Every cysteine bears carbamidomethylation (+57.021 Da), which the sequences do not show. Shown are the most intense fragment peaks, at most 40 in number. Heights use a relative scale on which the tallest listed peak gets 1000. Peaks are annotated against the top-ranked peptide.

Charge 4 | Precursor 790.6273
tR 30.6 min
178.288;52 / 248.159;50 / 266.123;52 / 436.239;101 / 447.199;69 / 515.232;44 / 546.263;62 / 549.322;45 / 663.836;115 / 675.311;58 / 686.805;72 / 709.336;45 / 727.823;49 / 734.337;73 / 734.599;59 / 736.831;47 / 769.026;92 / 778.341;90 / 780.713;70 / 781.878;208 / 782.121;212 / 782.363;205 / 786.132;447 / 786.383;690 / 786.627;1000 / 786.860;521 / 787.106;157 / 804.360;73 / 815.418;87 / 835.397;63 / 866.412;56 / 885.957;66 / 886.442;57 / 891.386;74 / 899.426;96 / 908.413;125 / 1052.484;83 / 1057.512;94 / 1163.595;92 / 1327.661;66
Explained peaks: 248.159 y2, 436.239 y4, 549.322 y5, 815.418 y7, 1163.595 y10, 663.836 y11++, 885.957 y15++, 1057.512 y18++, 782.363 b20+++, 447.199 b4-H2O, 546.263 b5-H2O, 675.311 b6-H2O, 804.360 b7-H2O, 891.386 b8-H2O, 686.805 b12-NH3++, 736.831 b13-H2O++, 908.413 b16-H2O++, 786.132 p-H2O++++, 786.383 p-NH3++++, 786.627 p-NH3++++ 13C
Candidate sequences:
1. EPTHVEESHSQQTTLEYGYKEHISTTK, probability 0.90
Monoisotopic mass: 3158.4793 Da; Error: +0.3 ppm; Intensity explained: 62%; Cleavages seen: 8 of 26; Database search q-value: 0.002; Precursor neutral mass: 3158.480 Da; Residues the ladder does not order: E1-H9, S10-Q12, T13-E16, G18-K20, E21-H22, S24-T25, T26-K27

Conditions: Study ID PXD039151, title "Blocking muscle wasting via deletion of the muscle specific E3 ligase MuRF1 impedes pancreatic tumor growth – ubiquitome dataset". Source species: Mus musculus. Tibialis anterior muscles pooled per group (3-6 mice), proteins extracted and trypsin digested, diGly (K-ε-GG) peptides enriched with the PTMScan Ubiquitin Remnant Motif kit, LC-MS/MS on Orbitrap Fusion Lumos. Conditions of this sample: material: tibialis anterior muscle (pooled); extract: diGly (K-ε-GG) ubiquitin remnant peptide enrichment. The protease used was trypsin. Tandem mass spectra were obtained on Orbitrap Fusion Lumos by means of HCD fragmentation.